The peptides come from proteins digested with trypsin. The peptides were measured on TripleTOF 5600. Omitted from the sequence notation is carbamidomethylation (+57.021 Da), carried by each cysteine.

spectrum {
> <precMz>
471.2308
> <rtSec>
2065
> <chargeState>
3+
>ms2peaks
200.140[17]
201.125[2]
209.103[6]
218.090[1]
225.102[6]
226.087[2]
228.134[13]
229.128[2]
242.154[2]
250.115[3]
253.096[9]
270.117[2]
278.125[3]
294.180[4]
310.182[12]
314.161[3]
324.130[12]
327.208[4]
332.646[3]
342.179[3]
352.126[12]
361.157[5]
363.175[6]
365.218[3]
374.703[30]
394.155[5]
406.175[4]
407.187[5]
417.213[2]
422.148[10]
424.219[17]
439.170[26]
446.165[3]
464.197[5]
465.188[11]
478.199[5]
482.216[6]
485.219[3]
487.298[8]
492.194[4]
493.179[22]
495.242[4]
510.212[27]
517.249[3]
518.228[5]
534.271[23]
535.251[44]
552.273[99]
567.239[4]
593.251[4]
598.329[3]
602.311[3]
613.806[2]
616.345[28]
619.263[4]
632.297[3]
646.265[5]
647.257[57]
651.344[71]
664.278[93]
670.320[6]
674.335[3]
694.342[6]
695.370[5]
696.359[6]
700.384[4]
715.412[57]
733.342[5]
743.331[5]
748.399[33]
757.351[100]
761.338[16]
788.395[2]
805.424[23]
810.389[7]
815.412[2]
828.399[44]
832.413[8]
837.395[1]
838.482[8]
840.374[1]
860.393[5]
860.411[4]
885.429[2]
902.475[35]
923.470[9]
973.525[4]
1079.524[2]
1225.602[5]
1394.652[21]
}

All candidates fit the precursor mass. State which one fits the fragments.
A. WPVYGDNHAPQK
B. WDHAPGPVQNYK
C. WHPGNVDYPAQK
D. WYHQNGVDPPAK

Result: B, WDHAPGPVQNYK. Totals of matched b and y ions: 2 for A, 16 for B, 2 for C and 1 for D.

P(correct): 0.99
Annotated peaks:
200.140  VQ-CO internal
209.103  HA internal
228.134  VQ internal
253.096  DH internal
310.182  y_2
324.130  DHA internal
332.646  b_6++
342.179  VQN internal
363.175  HAPG internal
374.703  y_6++
406.175  QNY internal
407.187  y_3-NH3
424.219  y_3
439.170  b_3
482.216  a_4
492.194  b_4-H2O
510.212  b_4
534.271  y_4-H2O
535.251  y_4-NH3
552.273  y_4
646.265  b_6-H2O
651.344  y_5
664.278  b_6
733.342  a_7
743.331  b_7-H2O
748.399  y_6
761.338  b_7
788.395  y_7-NH3
805.424  y_7
832.413  a_8
860.411  b_8
885.429  y_8-NH3
902.475  y_8
973.525  y_9
1225.602  y_11